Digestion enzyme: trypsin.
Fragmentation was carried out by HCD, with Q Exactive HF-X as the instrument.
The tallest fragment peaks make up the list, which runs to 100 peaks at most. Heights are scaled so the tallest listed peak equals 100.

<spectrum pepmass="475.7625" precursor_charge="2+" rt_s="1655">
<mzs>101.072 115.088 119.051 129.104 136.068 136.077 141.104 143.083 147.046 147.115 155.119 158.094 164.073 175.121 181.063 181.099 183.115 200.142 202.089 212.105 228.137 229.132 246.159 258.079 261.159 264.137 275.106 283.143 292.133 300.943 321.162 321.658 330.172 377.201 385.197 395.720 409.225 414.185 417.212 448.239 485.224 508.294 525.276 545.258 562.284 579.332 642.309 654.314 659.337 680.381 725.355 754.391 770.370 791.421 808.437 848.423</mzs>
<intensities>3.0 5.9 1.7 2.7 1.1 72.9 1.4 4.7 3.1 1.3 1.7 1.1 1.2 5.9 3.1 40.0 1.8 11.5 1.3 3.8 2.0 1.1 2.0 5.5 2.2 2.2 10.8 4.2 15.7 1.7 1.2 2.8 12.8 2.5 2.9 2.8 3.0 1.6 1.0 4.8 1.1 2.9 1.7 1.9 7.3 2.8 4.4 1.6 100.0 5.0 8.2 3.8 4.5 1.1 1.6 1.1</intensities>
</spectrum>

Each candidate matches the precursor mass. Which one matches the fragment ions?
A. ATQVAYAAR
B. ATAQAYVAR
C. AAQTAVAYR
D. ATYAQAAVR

The answer is C. Match counts for b and y ions: 2 for A, 4 for B, 7 for C and 1 for D.

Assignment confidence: 99%
Ion assignments: imm Y 136.077, y1 175.121, a2 115.088, y6 680.381, b2 143.083, imm Q 101.072, y3 409.225, y4 508.294, y5 579.332, y7-H2O²⁺ 395.720, b6-NH3 525.276, y7 808.437, y2-NH3 321.162, y1-NH3 158.094, y7-NH3 791.421
Another precursor seems to contribute: YQPNAMAR, 2+, precursor 475.74. Ions: y2 246.159, b2 292.133, y3 377.201, y4 448.239, y5 562.284, y6 659.337